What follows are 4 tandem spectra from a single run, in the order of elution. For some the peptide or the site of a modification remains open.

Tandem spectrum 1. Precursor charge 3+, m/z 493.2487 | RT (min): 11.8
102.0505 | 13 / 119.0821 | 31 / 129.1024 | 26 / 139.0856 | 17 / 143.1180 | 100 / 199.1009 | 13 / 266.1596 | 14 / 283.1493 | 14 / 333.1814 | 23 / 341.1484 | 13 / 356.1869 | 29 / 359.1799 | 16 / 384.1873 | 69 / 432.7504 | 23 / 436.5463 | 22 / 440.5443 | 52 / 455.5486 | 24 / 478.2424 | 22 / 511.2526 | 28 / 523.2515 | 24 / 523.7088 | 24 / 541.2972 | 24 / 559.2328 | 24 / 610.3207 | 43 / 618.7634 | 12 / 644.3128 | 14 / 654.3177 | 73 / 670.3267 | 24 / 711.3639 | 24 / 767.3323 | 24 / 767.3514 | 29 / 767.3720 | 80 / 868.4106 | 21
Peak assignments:
670.3267	y5
767.3720	y6
384.1873	y6(2+)
868.4106	y7
654.3177	y11(2+)
436.5463	y11(3+)
511.2526	b4
610.3207	b5
711.3639	b6
129.1024	y1-H2O
266.1596	y2-H2O
143.1180	a1
341.1484	int. PEN
Rank 1: [+57.0215]-LPENVTPEEQHK
Estimated confidence: tentative

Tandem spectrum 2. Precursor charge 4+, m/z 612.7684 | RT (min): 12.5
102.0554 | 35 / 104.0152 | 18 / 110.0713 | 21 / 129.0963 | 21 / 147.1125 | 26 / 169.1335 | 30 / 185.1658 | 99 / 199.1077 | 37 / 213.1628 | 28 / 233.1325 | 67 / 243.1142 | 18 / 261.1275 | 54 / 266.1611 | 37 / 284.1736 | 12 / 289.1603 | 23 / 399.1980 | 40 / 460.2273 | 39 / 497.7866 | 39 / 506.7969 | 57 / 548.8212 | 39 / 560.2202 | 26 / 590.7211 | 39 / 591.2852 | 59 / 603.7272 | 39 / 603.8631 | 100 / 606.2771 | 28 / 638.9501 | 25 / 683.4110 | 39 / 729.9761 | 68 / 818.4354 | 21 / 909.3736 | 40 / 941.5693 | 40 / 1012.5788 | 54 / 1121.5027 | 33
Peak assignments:
147.1125	y1
591.2852	y5
460.2273	y9(2+)
909.3736	y16(2+)
638.9501	y17(3+)
729.9761	y20(3+)
261.1275	b2
243.1142	b2-H2O
233.1325	a2
110.0713	H immonium
Rank 1: M[+15.9949]LADSPPQDHSC[+71.0371]C[+57.0215]SGALYHGSK
Estimated confidence: speculative

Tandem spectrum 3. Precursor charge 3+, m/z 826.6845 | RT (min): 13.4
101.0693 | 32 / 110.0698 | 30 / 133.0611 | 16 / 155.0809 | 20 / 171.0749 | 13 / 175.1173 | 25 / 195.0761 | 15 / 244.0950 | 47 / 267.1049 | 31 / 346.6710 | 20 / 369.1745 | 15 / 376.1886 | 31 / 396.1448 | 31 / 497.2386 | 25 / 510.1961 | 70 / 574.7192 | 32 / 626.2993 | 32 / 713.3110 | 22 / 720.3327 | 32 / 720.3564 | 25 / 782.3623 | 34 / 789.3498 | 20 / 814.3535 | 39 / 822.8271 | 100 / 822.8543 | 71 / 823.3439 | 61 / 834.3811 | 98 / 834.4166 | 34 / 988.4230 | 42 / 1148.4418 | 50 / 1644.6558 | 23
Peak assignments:
175.1173	y1
376.1886	y3
626.2993	y5
713.3110	y6
814.3535	y7
988.4230	y8
1148.4418	y9
574.7192	y9(2+)
1644.6558	y14
822.8271	y14(2+)
267.1049	b2
396.1448	b3
510.1961	b4
720.3327	b6
834.3811	b7
155.0809	int. PG
369.1745	int. PGVD
101.0693	Q immonium
110.0698	H immonium
Rank 1: HEENPINPGVDQC[+57.0215]C[+71.0371]TSSYSNR
Estimated confidence: good

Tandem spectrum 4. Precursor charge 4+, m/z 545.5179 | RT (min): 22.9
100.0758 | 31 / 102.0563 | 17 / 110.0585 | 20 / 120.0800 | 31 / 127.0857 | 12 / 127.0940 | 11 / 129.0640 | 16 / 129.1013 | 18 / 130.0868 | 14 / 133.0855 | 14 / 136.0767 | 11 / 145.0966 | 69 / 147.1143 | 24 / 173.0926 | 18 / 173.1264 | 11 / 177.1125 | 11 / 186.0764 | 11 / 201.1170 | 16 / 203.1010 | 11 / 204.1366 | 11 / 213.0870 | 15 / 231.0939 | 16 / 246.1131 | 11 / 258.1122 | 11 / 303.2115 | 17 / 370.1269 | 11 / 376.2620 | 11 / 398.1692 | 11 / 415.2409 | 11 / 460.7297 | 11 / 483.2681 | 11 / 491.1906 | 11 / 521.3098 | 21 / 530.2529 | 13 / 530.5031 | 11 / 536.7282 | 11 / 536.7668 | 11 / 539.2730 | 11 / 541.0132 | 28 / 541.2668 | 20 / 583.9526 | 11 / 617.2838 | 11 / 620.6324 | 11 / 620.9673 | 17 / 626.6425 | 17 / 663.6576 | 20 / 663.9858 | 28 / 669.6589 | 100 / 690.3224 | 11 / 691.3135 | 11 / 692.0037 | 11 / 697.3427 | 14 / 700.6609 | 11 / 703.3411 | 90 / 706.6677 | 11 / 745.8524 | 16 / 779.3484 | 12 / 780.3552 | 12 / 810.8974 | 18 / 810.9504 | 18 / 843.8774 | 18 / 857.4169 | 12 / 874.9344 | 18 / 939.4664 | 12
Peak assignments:
147.1143	y1
204.1366	y2
521.3098	y5
690.3224	y12(2+)
810.8974	y14(2+)
874.9344	y15(2+)
939.4664	y16(2+)
626.6425	y16(3+)
669.6589	y17(3+)
703.3411	y18(3+)
173.0926	b2
780.3552	b13(2+)
129.1013	y1-H2O
130.0868	y1-NH3
745.8524	y13-NH3(2+)
145.0966	a2
541.0132	precursor-H2O(4+)
541.2668	precursor-NH3(4+)
102.0563	E immonium
120.0800	F immonium
Rank 1: ATEEQLKTVMENFVAFVGK with a calcium ion in place of two protons (+37.947 Da) (unlocalised)
Estimated confidence: good

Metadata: The sample was digested using trypsin. These are HCD spectra.